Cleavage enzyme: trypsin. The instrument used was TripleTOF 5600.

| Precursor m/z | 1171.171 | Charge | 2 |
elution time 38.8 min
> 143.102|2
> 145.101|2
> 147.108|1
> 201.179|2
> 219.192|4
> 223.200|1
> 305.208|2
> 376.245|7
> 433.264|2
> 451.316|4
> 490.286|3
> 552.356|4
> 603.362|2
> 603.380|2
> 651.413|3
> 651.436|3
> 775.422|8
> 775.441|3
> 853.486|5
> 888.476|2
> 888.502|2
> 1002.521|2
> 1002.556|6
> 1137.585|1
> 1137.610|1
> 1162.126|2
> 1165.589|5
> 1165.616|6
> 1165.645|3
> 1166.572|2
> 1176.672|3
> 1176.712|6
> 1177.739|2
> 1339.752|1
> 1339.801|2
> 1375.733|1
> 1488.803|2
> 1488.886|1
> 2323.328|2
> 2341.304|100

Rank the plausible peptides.
#1 [iTRAQ8plex]-AGGLGDLNYPLISDVTK[iTRAQ8plex] (99%)

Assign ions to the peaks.
451.316 y(1) | 552.356 y(2) | 651.436 y(3) | 853.486 y(5) | 1176.712 y(8) | 1339.801 y(9) | 376.245 b(1) | 433.264 b(2) | 490.286 b(3) | 603.380 b(4) | 775.422 b(6) | 888.502 b(7) | 1002.556 b(8) | 1165.616 b(9) | 1375.733 b(11) | 1488.803 b(12) | 775.441 y(11)-NH3 2+ | 1137.610 a(9) | 2341.304 precursor